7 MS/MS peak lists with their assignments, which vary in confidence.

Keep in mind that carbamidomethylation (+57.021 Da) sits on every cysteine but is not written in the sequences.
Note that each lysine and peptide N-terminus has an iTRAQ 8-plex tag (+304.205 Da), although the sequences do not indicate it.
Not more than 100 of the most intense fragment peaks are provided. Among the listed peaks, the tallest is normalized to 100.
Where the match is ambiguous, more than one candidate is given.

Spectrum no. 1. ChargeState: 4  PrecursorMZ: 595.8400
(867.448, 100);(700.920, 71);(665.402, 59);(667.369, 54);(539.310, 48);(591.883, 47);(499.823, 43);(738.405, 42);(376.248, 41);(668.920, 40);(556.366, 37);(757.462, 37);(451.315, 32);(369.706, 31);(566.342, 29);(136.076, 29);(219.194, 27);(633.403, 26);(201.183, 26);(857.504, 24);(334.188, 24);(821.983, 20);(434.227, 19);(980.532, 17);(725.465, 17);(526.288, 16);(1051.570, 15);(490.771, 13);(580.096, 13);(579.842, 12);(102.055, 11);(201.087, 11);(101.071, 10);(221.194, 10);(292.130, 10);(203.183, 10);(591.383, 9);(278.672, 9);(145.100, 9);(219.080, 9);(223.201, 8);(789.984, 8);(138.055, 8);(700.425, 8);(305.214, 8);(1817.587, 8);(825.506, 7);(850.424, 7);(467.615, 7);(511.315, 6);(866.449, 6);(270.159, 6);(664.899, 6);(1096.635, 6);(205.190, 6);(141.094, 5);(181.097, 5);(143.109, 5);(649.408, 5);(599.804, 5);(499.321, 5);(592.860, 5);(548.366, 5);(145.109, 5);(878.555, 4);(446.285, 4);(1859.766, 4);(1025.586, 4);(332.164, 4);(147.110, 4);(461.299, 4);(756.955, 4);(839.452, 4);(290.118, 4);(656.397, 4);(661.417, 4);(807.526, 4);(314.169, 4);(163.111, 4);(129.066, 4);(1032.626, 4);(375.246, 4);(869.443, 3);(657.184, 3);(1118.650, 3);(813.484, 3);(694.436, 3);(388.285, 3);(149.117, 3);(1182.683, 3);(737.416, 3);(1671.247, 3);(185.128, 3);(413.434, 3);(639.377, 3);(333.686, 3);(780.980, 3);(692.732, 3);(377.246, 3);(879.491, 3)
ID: AYQAELAM(+15.99)ALKDK
Estimated confidence: 99%
Modifications: oxidation on M8
Formula: C85[13C]21H178N25[15N]3O30S
Error: -12.2 ppm
Share of listed intensity explained: 71%
Order not shown by the fragments: none
Fragment matches: y1 +K = 451.315, y2 +D = 566.342, y3++ +K = 499.823, y4++ +L = 556.366, y5++ +A = 591.883, y6++ +M(+15.99) = 665.402, y7++ +A = 700.920, y7+++ = 467.615, y8++ +L = 757.462, y9++ +E = 821.983, y10++ +A = 857.504, b1 +A = 376.248, b2 +Y = 539.310, b3 +Q = 667.369, b4 +A = 738.405, b5 +E = 867.448, b6 +L = 980.532, b7 +A = 1051.570, y6-CH4SO++ = 633.403, y6-H2O++ = 656.397, y7-CH4SO++ = 668.920, y8-CH4SO++ = 725.465, y9-CH4SO++ = 789.984, y10-CH4SO++ = 825.506, b5-NH3 = 850.424, a2 = 511.315, a3 = 639.377, a5 = 839.452, precursor-CH4SO++++ = 579.842, internal LA = 185.128, internal AE = 201.087, internal AM(+15.99) = 219.080, internal AM(+15.99)A = 290.118, internal YQ = 292.130, internal AEL = 314.169, internal LAM(+15.99) = 332.164, internal LKD = 661.417, imm Q = 101.071, imm E = 102.055, imm Y = 136.076, tag ion = 305.214, b1 iso1 = 377.246, precursor-CH4SO++++ iso1 = 580.096

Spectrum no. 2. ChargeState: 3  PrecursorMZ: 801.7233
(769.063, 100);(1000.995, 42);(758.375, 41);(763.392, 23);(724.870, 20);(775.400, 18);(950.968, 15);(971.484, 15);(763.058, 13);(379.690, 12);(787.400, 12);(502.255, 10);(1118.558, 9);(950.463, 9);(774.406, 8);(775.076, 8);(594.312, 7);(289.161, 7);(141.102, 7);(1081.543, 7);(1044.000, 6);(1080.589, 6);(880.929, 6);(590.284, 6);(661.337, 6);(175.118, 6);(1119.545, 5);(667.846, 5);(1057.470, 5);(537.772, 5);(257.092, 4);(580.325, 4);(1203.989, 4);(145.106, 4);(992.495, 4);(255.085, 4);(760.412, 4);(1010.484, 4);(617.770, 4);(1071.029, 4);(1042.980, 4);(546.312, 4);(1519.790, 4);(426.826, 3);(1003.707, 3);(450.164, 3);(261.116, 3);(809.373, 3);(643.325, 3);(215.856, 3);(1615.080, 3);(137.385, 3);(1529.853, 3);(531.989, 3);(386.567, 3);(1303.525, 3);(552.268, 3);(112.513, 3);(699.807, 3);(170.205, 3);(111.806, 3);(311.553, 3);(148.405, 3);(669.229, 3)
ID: TAS(+79.97)ADRDALFGGVPAATEGGR
Estimated confidence: 80%
Could also be: T(+79.97)ASADRDALFGGVPAATEGGR 15%
Fragment matches, assuming the first: y1 +R = 175.118, y3 +GG = 289.161, y6 +ATE = 590.284, y7 +A = 661.337, y8 +P = 758.375, y8++ = 379.690, y11 +GGV = 971.484, y12 +F = 1118.558, y16++ = 787.400, y20-H3PO4++ = 950.463, b3-H3PO4 = 546.312, b7-H3PO4++ = 502.255, b8-H3PO4++ = 537.772, b9-H3PO4++ = 594.312, b10-H3PO4++ = 667.846, b12-H3PO4++ = 724.870, b13-H3PO4++ = 774.406, precursor-H3PO4+++ = 769.063, y20-H3PO4++ iso1 = 950.968, y12 iso1 = 1119.545

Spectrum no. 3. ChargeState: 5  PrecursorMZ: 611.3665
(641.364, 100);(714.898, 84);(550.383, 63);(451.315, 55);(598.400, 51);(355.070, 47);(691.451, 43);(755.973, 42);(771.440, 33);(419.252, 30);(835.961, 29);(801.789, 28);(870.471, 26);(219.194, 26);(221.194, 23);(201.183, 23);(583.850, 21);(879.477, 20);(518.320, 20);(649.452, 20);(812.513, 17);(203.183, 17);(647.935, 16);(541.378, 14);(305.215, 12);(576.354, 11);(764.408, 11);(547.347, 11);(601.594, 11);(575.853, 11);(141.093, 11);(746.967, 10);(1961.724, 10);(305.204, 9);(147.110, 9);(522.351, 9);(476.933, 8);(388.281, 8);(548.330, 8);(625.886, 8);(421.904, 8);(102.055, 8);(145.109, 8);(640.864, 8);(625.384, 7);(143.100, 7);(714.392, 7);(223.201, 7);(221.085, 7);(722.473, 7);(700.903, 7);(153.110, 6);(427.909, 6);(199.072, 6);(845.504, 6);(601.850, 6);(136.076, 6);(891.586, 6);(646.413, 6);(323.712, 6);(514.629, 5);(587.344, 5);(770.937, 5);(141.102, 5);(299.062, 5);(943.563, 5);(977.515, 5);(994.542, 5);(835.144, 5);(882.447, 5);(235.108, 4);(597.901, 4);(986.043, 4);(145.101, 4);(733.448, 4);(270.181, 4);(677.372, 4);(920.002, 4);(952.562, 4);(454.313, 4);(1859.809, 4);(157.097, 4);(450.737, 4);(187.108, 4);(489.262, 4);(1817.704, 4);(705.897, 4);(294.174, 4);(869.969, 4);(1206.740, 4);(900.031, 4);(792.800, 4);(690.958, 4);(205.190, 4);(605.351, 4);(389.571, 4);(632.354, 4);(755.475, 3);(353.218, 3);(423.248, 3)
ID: NVSEKDFLESVNKVVK selected as M+1
Estimated confidence: 99%
Modifications: only the fixed ones
Formula: C109[13C]28H231N33[15N]4O39
Share of listed intensity explained: 63%
Order not shown by the fragments: E4-K5
Fragment matches: y1 +K = 451.315, y2 +V = 550.383, y3 +V = 649.452, y4++ +K = 541.378, y5++ +N = 598.400, y6++ +V = 647.935, y7++ +S = 691.451, y8++ +E = 755.973, y9++ +L = 812.513, y11++ +DF = 943.563, y14+++ +SEK = 845.504, b1 +N = 419.252, b2 +V = 518.320, b3 +S = 605.351, b5++ +EK = 583.850, b6++ +D = 641.364, b7++ +F = 714.898, b8++ +L = 771.440, b9++ +E = 835.961, b10++ +S = 879.477, b13+++ +VNK = 801.789, y8-H2O++ = 746.967, b3-H2O = 587.344, b6-H2O++ = 632.354, b7-H2O++ = 705.897, b10-H2O++ = 870.471, b11-H2O++ = 920.002, b12-NH3++ = 977.515, internal VS = 187.108, internal NK = 547.347, internal KD = 548.330, internal VNK = 646.413, internal EKD = 677.372, internal SVNK = 733.448, internal SEKD = 764.408, imm E = 102.055, tag ion = 305.215

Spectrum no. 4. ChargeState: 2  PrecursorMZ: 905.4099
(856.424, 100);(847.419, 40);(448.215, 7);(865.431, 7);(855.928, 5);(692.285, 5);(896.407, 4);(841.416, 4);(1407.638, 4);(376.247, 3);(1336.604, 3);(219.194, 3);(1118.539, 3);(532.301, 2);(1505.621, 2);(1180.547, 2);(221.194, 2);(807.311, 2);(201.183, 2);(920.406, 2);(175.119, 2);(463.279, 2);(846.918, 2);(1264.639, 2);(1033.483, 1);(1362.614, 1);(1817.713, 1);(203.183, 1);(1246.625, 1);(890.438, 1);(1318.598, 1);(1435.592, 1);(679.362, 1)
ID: ASS(+79.97)FLLDEDSGER
Estimated confidence: 95%
Modifications: phosphorylation on S3
Formula: C66[13C]7H117N19[15N]O31P
Error: -4.6 ppm
Share of listed intensity explained: 65%
Order not shown by the fragments: E8-D9, S10-E12
Fragment matches: y1 +R = 175.119, y4 +SGE = 448.215, y6 +ED = 692.285, y7 +D = 807.311, y8 +L = 920.406, y9 +L = 1033.483, y10 +F = 1180.547, b1 +A = 376.247, b2 +S = 463.279, b5 +S(+79.97)FL = 890.438, b7 +LD = 1118.539, b9 +ED = 1362.614, y12-H3PO4 = 1336.604, b3-H3PO4 = 532.301, b4-H3PO4 = 679.362, b9-H3PO4 = 1264.639, precursor-H3PO4++ = 856.424, precursor-H2O++ = 896.407

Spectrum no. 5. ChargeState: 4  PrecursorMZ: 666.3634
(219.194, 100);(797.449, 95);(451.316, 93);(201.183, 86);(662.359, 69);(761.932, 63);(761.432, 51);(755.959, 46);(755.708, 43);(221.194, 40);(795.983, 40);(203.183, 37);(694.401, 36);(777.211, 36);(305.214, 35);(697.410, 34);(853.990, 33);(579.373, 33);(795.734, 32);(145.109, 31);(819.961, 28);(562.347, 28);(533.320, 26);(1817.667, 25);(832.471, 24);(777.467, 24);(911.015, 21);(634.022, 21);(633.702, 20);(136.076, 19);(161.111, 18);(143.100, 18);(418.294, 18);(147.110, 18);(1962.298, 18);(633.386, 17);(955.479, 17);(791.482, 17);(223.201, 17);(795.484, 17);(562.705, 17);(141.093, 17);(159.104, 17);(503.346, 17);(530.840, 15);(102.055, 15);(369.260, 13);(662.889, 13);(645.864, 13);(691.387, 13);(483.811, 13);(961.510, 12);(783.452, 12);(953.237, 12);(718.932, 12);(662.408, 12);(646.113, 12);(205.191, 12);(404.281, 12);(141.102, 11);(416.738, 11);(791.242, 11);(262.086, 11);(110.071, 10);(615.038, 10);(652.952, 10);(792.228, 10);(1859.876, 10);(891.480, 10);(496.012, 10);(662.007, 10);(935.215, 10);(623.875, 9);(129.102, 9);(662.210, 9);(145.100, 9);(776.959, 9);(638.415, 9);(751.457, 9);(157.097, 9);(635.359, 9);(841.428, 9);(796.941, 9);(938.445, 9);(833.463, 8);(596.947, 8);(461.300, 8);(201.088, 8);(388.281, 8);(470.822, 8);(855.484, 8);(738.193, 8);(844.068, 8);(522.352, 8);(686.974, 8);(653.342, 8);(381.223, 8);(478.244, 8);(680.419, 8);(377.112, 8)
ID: LDEVAEKEAINM(+15.99)DQK selected as M+1
Estimated confidence: 98%
Modifications: oxidation on M12
Formula: C93[13C]21H193N28[15N]3O38S
Share of listed intensity explained: 38%
Order not shown by the fragments: none
Fragment matches: y1 +K = 451.316, y2 +Q = 579.373, y3 +D = 694.401, y4 +M(+15.99) = 841.428, y5 +N = 955.479, y5++ = 478.244, b1 +L = 418.294, b2 +D = 533.320, b3 +E = 662.359, b4 +V = 761.432, b5 +A = 832.471, b6 +E = 961.510, b7++ +K = 697.410, b8++ +E = 761.932, b9++ +A = 797.449, b10++ +I = 853.990, b11++ +N = 911.015, y2-NH3 = 562.347, y5-CH4SO = 891.480, y5-NH3 = 938.445, internal NM(+15.99)D = 377.112, internal AEK = 633.386, internal EKE = 691.387, imm E = 102.055, tag ion = 305.214, b5 iso1 = 833.463

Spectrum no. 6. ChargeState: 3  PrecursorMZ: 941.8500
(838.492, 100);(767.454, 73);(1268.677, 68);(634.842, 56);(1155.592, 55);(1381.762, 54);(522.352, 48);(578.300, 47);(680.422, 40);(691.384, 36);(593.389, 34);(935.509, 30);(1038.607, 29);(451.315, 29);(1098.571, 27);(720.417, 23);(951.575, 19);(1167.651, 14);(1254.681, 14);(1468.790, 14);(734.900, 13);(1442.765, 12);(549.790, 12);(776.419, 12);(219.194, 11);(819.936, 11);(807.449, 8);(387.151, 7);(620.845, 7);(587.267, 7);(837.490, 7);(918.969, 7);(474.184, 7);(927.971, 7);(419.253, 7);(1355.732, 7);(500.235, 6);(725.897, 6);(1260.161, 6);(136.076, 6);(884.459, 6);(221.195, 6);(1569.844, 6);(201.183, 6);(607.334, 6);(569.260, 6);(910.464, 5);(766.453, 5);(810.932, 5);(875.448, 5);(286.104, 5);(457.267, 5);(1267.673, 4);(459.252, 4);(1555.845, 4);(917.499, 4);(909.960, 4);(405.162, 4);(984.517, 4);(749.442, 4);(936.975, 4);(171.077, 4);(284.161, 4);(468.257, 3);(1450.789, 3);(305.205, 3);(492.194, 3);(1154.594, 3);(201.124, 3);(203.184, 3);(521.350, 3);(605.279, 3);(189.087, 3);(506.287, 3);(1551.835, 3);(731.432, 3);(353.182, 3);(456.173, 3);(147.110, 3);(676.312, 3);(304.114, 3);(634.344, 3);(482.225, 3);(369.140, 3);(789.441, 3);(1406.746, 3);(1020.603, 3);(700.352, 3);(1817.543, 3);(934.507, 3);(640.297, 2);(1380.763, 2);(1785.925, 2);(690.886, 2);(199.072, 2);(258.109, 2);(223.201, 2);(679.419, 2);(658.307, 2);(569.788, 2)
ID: NSTLSQYGILSTSESIASSAAK
Estimated confidence: 99%
Modifications: only the fixed ones
Formula: C107[13C]14H203N31[15N]2O43
Error: +5.6 ppm
Share of listed intensity explained: 65%
Order not shown by the fragments: none
Fragment matches: y1 +K = 451.315, y2 +A = 522.352, y3 +A = 593.389, y4 +S = 680.422, y5 +S = 767.454, y6 +A = 838.492, y7 +I = 951.575, y8 +S = 1038.607, y9 +E = 1167.651, y10 +S = 1254.681, y11 +T = 1355.732, y12 +S = 1442.765, y13 +L = 1555.845, b1 +N = 419.253, b2 +S = 506.287, b3 +T = 607.334, b4 +L = 720.417, b5 +S = 807.449, b6 +Q = 935.509, b7 +Y = 1098.571, b8 +G = 1155.592, b9 +I = 1268.677, b10 +L = 1381.762, b11 +S = 1468.790, b12 +T = 1569.844, b14 +SE = 1785.925, y5-H2O = 749.442, y8-H2O = 1020.603, b5-H2O = 789.441, b6-H2O = 917.499, b11-H2O = 1450.789, b12-H2O = 1551.835, internal ST-H2O = 171.077, internal ST = 189.087, internal LS = 201.124, internal SES-H2O = 286.104, internal SES = 304.114, internal STSE = 405.162, imm Y = 136.076

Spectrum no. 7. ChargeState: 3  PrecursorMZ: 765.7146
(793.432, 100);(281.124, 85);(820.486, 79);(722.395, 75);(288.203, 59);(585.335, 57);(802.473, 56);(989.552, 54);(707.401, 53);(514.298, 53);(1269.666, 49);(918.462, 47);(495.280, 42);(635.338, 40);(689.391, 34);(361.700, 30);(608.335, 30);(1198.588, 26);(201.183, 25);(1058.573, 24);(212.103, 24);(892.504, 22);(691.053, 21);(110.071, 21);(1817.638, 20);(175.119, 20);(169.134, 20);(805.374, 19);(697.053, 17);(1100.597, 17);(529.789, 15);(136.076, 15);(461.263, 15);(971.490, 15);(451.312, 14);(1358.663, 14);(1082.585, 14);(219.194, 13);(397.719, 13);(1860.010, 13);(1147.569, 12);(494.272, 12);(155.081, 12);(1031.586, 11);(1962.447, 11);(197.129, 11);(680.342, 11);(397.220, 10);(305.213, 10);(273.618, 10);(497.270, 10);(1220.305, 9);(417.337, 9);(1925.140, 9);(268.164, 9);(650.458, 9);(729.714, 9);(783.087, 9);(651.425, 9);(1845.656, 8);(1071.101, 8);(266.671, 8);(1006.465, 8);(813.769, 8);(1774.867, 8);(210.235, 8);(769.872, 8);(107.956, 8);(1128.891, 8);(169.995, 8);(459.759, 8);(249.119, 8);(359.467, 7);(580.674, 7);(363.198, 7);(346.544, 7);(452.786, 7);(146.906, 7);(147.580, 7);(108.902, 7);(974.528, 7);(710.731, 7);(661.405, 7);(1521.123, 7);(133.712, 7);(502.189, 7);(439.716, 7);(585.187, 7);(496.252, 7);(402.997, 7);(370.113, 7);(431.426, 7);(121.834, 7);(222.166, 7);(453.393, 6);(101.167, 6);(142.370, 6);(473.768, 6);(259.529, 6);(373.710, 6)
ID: no reliable match

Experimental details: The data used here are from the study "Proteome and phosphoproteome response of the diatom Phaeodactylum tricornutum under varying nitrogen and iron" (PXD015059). Source organism: Phaeodactylum tricornutum. Acquired on LTQ Orbitrap Velos.